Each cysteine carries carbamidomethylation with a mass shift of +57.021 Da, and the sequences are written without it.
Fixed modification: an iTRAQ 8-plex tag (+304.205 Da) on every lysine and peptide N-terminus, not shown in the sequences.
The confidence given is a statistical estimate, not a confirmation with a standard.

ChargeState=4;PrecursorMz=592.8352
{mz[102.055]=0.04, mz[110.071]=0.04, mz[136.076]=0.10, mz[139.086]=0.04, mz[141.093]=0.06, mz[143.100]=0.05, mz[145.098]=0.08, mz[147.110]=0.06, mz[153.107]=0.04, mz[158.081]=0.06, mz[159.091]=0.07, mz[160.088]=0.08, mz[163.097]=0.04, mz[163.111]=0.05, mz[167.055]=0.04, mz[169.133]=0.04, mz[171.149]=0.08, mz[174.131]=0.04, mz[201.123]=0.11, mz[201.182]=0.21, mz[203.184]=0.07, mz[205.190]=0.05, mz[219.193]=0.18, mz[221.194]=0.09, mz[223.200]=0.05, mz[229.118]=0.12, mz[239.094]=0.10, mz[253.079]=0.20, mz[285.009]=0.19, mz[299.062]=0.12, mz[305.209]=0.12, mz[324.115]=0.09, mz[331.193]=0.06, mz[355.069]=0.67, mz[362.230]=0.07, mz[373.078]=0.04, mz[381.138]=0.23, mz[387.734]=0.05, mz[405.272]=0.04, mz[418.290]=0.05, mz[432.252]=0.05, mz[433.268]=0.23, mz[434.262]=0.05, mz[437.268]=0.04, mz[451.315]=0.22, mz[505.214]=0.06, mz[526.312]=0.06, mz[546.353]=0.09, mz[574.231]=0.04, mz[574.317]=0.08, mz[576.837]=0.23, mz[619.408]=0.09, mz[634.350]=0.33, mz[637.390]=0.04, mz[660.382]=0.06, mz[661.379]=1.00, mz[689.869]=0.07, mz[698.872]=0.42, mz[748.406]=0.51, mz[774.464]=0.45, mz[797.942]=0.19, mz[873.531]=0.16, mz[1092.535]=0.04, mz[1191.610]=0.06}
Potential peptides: {"GALDIVVEN[+0.9840]TFREPAK": "secure, 99%"}
Elemental formula: C92[13C]14H174N26[15N]2O32; Explained intensity: 52%; Backbone bonds with an ion: 12 of 15; From protein: Beta-1,3-glucan-binding protein (P81182); Protein's organism: Penaeus vannamei
Annotated peaks:
{mz[102.055]=0.04 <immonium E>, mz[110.071]=0.04 <n/a>, mz[136.076]=0.10 <n/a>, mz[139.086]=0.04 <n/a>, mz[141.093]=0.06 <n/a>, mz[143.100]=0.05 <n/a>, mz[145.098]=0.08 <n/a>, mz[147.110]=0.06 <n/a>, mz[153.107]=0.04 <n/a>, mz[158.081]=0.06 <n/a>, mz[159.091]=0.07 <n/a>, mz[160.088]=0.08 <n/a>, mz[163.097]=0.04 <n/a>, mz[163.111]=0.05 <n/a>, mz[167.055]=0.04 <n/a>, mz[169.133]=0.04 <n/a>, mz[171.149]=0.08 <n/a>, mz[174.131]=0.04 <n/a>, mz[201.123]=0.11 <internal-LD-CO>, mz[201.182]=0.21 <n/a>, mz[203.184]=0.07 <n/a>, mz[205.190]=0.05 <n/a>, mz[219.193]=0.18 <n/a>, mz[221.194]=0.09 <n/a>, mz[223.200]=0.05 <n/a>, mz[229.118]=0.12 <internal-LD>, mz[239.094]=0.10 <n/a>, mz[253.079]=0.20 <n/a>, mz[285.009]=0.19 <n/a>, mz[299.062]=0.12 <n/a>, mz[305.209]=0.12 <n/a>, mz[324.115]=0.09 <n/a>, mz[331.193]=0.06 <n/a>, mz[355.069]=0.67 <n/a>, mz[362.230]=0.07 <b1+>, mz[373.078]=0.04 <n/a>, mz[381.138]=0.23 <n/a>, mz[387.734]=0.05 <n/a>, mz[405.272]=0.04 <a2+>, mz[418.290]=0.05 <n/a>, mz[432.252]=0.05 <n/a>, mz[433.268]=0.23 <b2+>, mz[434.262]=0.05 <n/a>, mz[437.268]=0.04 <n/a>, mz[451.315]=0.22 <y1+>, mz[505.214]=0.06 <n/a>, mz[526.312]=0.06 <y6++>, mz[546.353]=0.09 <b3+>, mz[574.231]=0.04 <n/a>, mz[574.317]=0.08 <n/a>, mz[576.837]=0.23 <y7++>, mz[619.408]=0.09 <y3+>, mz[634.350]=0.33 <y8++>, mz[637.390]=0.04 <n/a>, mz[660.382]=0.06 <n/a>, mz[661.379]=1.00 <b4+>, mz[689.869]=0.07 <y9-H2O++>, mz[698.872]=0.42 <y9++>, mz[748.406]=0.51 <y10++>, mz[774.464]=0.45 <b5+>, mz[797.942]=0.19 <y11++>, mz[873.531]=0.16 <b6+>, mz[1092.535]=0.04 <n/a>, mz[1191.610]=0.06 <n/a>}

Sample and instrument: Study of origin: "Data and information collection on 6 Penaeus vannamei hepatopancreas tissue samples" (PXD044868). Organism of origin: Penaeus vannamei. Sample conditions: material: hepatopancreas; treatment: white spot syndrome virus infection; time: 12 h post infection. The proteins had been digested by trypsin. Which instrument? Q Exactive HF.